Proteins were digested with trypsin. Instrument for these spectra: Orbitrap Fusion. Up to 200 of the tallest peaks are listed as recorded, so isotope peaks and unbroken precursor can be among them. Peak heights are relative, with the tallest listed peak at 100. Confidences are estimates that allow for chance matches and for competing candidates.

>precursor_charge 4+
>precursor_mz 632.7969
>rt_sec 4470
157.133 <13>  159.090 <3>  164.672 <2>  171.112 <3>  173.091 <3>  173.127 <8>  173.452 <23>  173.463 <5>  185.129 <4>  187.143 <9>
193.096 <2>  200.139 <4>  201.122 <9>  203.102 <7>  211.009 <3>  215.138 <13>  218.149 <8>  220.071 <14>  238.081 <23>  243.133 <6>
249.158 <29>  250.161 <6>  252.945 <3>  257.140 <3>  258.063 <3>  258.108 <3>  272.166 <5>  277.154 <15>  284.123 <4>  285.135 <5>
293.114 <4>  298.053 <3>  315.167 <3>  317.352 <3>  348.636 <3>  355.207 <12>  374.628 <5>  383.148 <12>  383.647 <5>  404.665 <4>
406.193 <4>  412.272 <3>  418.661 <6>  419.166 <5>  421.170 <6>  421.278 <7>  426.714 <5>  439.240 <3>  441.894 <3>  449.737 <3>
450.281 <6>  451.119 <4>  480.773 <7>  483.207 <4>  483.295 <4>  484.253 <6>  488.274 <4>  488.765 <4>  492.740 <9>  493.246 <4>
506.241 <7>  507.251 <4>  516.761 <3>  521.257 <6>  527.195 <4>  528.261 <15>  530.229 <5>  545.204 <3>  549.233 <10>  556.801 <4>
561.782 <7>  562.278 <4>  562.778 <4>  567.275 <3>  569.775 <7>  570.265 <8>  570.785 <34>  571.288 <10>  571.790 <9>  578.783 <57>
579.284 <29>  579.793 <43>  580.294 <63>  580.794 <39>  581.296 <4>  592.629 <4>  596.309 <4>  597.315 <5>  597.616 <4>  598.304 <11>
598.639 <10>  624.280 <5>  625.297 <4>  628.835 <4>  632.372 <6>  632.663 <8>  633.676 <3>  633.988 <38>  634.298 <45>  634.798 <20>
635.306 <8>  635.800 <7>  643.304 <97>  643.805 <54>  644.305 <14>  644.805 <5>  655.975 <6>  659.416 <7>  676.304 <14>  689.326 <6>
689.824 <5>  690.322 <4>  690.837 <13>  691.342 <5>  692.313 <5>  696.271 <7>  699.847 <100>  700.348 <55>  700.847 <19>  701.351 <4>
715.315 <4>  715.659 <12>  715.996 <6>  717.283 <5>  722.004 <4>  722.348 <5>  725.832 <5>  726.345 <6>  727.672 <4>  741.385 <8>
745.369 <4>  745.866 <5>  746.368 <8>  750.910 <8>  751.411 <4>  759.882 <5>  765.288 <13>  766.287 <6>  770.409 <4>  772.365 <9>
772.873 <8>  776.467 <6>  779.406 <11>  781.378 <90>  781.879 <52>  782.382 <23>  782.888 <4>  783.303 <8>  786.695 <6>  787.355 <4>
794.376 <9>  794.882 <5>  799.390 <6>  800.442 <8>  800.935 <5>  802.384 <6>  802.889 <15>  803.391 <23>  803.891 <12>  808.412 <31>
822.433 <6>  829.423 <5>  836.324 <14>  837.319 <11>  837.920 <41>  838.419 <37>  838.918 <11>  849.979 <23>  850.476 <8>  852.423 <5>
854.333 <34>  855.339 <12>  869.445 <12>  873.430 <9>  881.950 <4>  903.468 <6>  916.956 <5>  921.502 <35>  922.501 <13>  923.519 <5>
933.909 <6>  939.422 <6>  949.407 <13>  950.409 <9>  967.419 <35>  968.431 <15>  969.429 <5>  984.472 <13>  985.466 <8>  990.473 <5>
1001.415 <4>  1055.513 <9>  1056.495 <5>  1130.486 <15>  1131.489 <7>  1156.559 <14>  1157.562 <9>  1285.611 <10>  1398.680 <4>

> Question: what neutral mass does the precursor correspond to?
2527.158 Da = 4 × (m/z − 1.00728).

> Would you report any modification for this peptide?
Yes. What should be reported: oxidation on M6.

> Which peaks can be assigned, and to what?
157.133 [internal AL-CO] | 173.091 [internal TA] | 185.129 [internal AL] | 200.139 [y2-H2O] | 201.122 [y2-NH3] | 215.138 [internal LE-CO] | 218.149 [y2] | 243.133 [internal LE] | 249.158 [internal LY-CO] | 250.161 [internal LY-CO M+1] | 258.108 [internal EQ] | 277.154 [internal LY] | 293.114 [internal YE] | 355.207 [y3] | 421.170 [b4] | 426.714 [y7-NH3++] | 484.253 [y4] | 492.740 [y8++] | 493.246 [y8++ M+1] | 521.257 [y13+++] | 528.261 [y9++] | 549.233 [b5] | 569.775 [y10-H2O++] | 570.265 [y10-NH3++] | 578.783 [y10++] | 579.284 [y10++ M+1] | 643.304 [y11++] | 643.805 [y11++ M+1] | 644.305 [y11++ M+2] | 644.805 [y11++ M+3] | 690.837 [y12-H2O++] | 691.342 [y12-H2O++ M+1] | 696.271 [b6] | 699.847 [y12++] | 700.348 [y12++ M+1] | 700.847 [y12++ M+2] | 701.351 [y12++ M+3] | 741.385 [y6] | 765.288 [b7-H2O] | 766.287 [b7-H2O M+1] | 772.365 [y13-H2O++] | 772.873 [y13-H2O++ M+1] | 781.378 [y13++] | 781.879 [y13++ M+1] | 782.382 [y13++ M+2] | 782.888 [y13++ M+3] | 783.303 [b7] | 836.324 [b8-H2O] | 837.920 [y14++] | 838.419 [y14++ M+1] | 838.918 [y14++ M+2] | 852.423 [y7-NH3] | 854.333 [b8] | 855.339 [b8 M+1] | 869.445 [y7] | 873.430 [y15++] | 916.956 [y16++] | 939.422 [a9] | 949.407 [b9-H2O] | 950.409 [b9-H2O M+1] | 967.419 [b9] | 984.472 [y8] | 990.473 [y17++] | 1055.513 [y9] | 1130.486 [b10] | 1131.489 [b10 M+1] | 1156.559 [y10] | 1157.562 [y10 M+1] | 1285.611 [y11] | 1398.680 [y12]

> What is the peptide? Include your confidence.
AGYEQM[Oxidation]SALYLETADQEKEHAK
Conf.: firm
Could also be: nothing close

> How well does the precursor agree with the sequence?
The calculated m/z comes out at 632.7957, for an error of +1.9 ppm.